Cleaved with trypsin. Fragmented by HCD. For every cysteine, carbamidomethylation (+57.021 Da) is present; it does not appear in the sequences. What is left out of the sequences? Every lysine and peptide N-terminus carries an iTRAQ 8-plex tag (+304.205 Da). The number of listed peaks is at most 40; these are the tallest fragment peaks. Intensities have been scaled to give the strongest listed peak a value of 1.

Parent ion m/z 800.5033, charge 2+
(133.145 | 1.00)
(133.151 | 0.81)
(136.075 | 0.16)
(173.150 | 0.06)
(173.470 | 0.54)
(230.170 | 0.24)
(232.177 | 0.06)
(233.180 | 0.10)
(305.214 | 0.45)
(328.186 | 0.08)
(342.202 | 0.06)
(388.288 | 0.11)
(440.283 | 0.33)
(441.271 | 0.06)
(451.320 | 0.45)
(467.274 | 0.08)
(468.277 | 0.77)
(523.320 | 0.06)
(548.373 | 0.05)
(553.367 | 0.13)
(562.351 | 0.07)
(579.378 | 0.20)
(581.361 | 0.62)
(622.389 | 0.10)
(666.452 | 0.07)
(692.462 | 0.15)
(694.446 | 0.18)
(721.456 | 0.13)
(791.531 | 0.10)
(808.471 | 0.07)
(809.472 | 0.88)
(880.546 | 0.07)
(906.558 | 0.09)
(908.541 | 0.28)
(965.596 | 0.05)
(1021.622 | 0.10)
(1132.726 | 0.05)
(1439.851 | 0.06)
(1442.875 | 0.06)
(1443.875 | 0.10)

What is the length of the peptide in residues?
Residue count: 8.

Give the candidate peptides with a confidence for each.
YLIDVLQK (99%)

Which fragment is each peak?
136.075 [imm(Y)] | 305.214 [intact tag] | 328.186 [internal IDV] | 342.202 [internal LID] | 440.283 [a1] | 441.271 [internal LIDV] | 451.320 [y1] | 468.277 [b1] | 553.367 [a2] | 562.351 [y2-NH3] | 579.378 [y2] | 581.361 [b2] | 666.452 [a3] | 692.462 [y3] | 694.446 [b3] | 791.531 [y4] | 809.472 [b4] | 880.546 [a5] | 906.558 [y5] | 908.541 [b5] | 1021.622 [b6] | 1132.726 [y7]